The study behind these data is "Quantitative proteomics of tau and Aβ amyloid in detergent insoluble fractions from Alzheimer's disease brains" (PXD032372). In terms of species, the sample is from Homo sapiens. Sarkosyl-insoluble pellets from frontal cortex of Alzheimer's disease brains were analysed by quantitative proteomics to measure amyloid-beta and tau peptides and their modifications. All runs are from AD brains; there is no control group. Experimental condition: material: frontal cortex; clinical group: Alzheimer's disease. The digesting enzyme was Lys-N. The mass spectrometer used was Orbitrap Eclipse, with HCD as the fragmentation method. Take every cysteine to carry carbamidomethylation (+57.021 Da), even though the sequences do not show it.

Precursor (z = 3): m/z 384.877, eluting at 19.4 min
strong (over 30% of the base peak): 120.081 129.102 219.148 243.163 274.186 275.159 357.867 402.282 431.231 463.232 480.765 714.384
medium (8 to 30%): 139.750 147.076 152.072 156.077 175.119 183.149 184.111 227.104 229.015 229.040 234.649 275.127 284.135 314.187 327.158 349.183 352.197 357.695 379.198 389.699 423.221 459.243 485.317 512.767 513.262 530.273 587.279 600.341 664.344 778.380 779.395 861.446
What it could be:
1. KVFNDM[+15.9949]KVR, probability 99%
Modifications: oxidation on M6
Elemental formula: C50H85N15O14S
Explained intensity: 58%
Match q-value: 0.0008
Measured neutral mass: 1151.609 Da
Residues the ladder does not order: none
Explained peaks: 120.081 = imm(F), 175.119 = y1+, 243.163 = y4-CH4SO++, 274.186 = y2+, 275.159 = y4++, 357.695 = y6-CH4SO++, 379.198 = precursor-NH3+++, 389.699 = y6++, 402.282 = y3+, 431.231 = y7-CH4SO++, 463.232 = y7++, 480.765 = y8-CH4SO++, 485.317 = y4-CH4SO+, 512.767 = y8++, 587.279 = b5-NH3+, 600.341 = y5-CH4SO+, 664.344 = y5+, 714.384 = y6-CH4SO+, 778.380 = y6+